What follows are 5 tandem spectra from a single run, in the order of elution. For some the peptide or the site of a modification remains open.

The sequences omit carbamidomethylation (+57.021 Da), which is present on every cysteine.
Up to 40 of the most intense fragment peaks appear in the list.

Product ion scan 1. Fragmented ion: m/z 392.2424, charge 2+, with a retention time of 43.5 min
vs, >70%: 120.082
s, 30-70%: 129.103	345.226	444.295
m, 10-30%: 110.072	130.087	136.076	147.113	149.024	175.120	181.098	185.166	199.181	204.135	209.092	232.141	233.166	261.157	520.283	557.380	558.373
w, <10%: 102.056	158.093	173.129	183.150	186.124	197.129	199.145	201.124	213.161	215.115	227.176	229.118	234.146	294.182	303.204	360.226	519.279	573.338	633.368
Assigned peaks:
a1: 102.06
y1-NH3: 158.09
y1: 175.12
b2-H2O: 209.09
y2-NH3: 215.12
y2: 232.14
y3: 345.23
y4: 444.30
y5: 557.38
Putative peptide: EPIVIGR - 95%
Precursor mass error: +6.6 ppm; Explained intensity: 29%

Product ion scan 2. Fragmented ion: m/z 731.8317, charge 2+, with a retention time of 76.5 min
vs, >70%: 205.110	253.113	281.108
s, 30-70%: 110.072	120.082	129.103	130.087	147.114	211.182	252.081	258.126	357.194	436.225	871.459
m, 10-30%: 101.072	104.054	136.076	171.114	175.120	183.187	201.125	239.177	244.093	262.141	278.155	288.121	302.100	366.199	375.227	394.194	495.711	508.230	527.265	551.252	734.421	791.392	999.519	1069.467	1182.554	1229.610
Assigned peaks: nothing assigned
Putative peptide: no reliable match

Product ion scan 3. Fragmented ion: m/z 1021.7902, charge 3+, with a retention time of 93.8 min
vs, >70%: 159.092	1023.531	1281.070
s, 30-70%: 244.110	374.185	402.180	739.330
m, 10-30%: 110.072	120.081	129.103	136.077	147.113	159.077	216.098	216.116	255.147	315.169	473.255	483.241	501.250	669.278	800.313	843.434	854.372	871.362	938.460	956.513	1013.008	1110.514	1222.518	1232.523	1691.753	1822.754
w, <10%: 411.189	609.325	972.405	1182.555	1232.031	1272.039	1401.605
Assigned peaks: nothing assigned
Putative peptide: no reliable match

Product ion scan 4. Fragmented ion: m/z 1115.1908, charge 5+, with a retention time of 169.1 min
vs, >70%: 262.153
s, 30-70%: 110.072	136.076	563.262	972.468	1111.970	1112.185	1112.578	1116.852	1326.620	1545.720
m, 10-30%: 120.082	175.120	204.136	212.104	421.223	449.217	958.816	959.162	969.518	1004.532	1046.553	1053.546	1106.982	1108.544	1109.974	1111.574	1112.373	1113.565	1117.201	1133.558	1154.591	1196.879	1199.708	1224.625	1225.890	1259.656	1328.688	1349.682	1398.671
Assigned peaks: nothing assigned
Putative peptide: no peptide assigned

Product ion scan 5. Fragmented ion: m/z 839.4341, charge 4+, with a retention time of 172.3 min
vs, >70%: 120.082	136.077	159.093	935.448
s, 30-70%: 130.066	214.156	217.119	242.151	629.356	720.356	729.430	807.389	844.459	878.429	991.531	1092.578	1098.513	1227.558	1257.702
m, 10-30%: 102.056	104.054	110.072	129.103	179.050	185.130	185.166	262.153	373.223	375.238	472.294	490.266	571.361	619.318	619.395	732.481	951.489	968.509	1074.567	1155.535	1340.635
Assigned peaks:
imm(E): 102.06
imm(M): 104.05
imm(H): 110.07
imm(Y): 136.08
int. IA: 185.13
a2: 185.17
int. AGL: 242.15
y2: 262.15
y3: 375.24
y4: 490.27
b6: 619.40
b13²⁺: 629.36
y6: 720.36
b7: 732.48
y7: 807.39
y8: 878.43
y9: 935.45
y10: 1098.51
y11: 1227.56
b13: 1257.70
y12: 1340.64
Putative peptide: VLGVHIIGPNAGEMIAEAGLALEYGASTEDISR via the M+1 peak - 90%
Explained intensity: 54%

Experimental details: The sample under study is from Candida albicans. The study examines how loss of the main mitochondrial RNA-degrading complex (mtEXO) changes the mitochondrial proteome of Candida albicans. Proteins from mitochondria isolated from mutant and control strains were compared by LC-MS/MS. The sample: material: isolated mitochondria; extract: FASP trypsin digest. Digestion was done with trypsin. Fragmentation: HCD; instrument: LTQ Orbitrap Elite.